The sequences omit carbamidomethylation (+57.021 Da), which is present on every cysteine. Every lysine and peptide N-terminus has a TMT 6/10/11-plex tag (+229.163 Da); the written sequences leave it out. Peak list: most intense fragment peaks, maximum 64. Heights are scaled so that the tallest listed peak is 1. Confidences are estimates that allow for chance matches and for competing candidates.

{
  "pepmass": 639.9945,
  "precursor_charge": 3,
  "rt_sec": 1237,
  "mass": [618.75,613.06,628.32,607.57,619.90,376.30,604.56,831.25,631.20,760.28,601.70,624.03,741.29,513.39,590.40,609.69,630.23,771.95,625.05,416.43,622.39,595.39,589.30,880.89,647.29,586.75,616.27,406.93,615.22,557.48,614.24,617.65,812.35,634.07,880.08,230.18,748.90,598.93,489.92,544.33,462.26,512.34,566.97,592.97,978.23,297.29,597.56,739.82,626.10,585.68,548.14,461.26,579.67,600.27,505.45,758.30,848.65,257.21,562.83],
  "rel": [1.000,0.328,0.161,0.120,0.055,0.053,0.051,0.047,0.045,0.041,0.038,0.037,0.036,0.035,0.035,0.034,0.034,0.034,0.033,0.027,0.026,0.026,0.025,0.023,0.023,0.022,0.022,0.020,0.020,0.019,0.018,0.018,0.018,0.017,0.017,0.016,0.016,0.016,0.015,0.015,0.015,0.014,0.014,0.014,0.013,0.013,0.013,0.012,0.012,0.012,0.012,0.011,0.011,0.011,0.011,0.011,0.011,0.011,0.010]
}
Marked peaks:
y1	376.30
y2	513.39
y4	741.29
b4	647.29
b5	760.28
b6	831.25
b6²⁺	416.43
b9²⁺	589.30
b12²⁺	771.95
y9-NH3²⁺	628.32
Matches:
1. CAGEIAM(ox)QANNHK: 99%
PTMs: oxidation on M7
Chemical formula: C73[13C]8H134N22[15N]2O25S2
Monoisotopic mass: 1916.9602 Da
Precursor mass error: +0.7 ppm
Matched intensity: 17%
Source protein: Neuroendocrine convertase 1 (PCSK1, P29120)
Residues: 212-224
Measured neutral mass: 1916.962 Da
Order not fixed by the main ion series: C1-E4, M7-A9

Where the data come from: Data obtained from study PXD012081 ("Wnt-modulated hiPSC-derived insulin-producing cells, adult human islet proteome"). In terms of species, the sample is from Homo sapiens. Sample details: run type: fraction series; material: hiPSC-derived pancreatic endocrine cells and adult pancreatic islets (mixed in TMT pool); extract: basic pH reversed-phase peptide fraction. The enzyme used for digestion was trypsin. Spectra were recorded on Orbitrap Fusion using CID fragmentation. The fragment scans are low resolution (about ±0.5 m/z).